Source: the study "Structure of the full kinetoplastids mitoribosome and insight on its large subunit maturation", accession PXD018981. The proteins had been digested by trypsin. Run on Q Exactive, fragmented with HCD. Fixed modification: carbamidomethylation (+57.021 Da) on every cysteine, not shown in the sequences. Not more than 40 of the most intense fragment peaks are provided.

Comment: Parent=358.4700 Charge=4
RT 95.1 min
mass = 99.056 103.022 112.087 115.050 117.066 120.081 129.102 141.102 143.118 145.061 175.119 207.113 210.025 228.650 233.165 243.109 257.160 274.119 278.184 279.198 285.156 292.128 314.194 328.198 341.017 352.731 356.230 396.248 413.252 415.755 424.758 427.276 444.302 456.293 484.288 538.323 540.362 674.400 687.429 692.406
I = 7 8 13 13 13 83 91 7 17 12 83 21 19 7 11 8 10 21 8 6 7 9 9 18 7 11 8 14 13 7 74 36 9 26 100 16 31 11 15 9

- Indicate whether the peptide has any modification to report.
  No, there is none to report.

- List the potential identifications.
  {"GGIKGAVGSFLLRR": "99%"}

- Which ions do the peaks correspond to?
  R-NH3 immonium = 112.087, b2+ = 115.050, internal GS-CO = 117.066, F immonium = 120.081, internal GS = 145.061, y1+ = 175.119, internal KGA = 257.160, internal GSF-H2O = 274.119, y4++ = 279.198, internal GAVG = 285.156, internal GSF = 292.128, y2-NH3+ = 314.194, y5++ = 352.731, b4+ = 356.230, y6++ = 396.248, b5+ = 413.252, y7-H2O++ = 415.755, y7++ = 424.758, y3-NH3+ = 427.276, y3+ = 444.302, a6+ = 456.293, b6+ = 484.288, y10++ = 538.323, y4-NH3+ = 540.362, y13++ = 687.429

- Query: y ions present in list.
  y1, y3, y4, y5, y6, y7, y10 and y13.

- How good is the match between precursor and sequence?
  Compared with the calculated m/z (358.4702), the error amounts to -0.6 ppm.

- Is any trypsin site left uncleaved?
  2: after K4 and R13.

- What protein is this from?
  LIM zinc-binding domain-containing protein (LtaPh_1911800, A0A640KE94, Leishmania tarentolae), residues 2 to 15.